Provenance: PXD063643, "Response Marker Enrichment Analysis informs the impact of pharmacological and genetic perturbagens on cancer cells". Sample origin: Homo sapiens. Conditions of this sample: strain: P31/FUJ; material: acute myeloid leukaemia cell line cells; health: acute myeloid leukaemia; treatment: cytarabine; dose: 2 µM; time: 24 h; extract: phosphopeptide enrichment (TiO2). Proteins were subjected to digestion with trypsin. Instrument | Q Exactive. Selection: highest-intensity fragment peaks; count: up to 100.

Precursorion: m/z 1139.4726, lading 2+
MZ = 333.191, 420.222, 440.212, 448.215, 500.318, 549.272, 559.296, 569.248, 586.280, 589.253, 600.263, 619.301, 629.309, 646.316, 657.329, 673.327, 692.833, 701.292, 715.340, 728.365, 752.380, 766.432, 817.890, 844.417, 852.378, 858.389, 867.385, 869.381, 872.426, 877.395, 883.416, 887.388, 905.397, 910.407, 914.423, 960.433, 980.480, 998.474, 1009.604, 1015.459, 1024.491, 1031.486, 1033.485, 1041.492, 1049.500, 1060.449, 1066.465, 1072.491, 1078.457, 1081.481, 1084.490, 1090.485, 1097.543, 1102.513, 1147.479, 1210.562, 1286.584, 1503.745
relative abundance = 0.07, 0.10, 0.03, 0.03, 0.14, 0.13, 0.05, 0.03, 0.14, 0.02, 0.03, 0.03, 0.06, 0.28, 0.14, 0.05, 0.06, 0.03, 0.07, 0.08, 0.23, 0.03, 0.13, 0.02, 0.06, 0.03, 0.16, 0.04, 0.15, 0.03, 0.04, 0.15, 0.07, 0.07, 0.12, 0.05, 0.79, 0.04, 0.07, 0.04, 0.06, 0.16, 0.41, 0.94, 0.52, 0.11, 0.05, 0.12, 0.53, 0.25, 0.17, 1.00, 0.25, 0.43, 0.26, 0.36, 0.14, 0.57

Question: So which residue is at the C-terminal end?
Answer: K, lysine.

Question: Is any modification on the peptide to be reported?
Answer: Yes; phosphorylation on S11 and phosphorylation on S15.

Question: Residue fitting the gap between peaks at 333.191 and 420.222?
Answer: Delta = 87.031; match: serine (S) (residue mass 87.032).

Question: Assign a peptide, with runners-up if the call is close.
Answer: SSSVSPSSWKS[Phospho]PPAS[Phospho]PESWK, probability 98%

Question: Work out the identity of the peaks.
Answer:
333.191,y2+
420.222,y3+
646.316,y5+
1078.457,y9+
905.397,b9+
1033.485,b10+
715.340,y6-H3PO4+
980.480,y9-H3PO4+
1060.449,y9-H2O+
1147.479,y10-H3PO4+
910.407,y16-H3PO4++
887.388,b9-H2O+
1102.513,b11-H3PO4+
1090.485,prec-H3PO4++

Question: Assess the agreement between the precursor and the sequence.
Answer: Error in ppm: -3.8 (calculated m/z 1139.4769).

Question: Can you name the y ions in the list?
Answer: y2, y3, y5 and y9.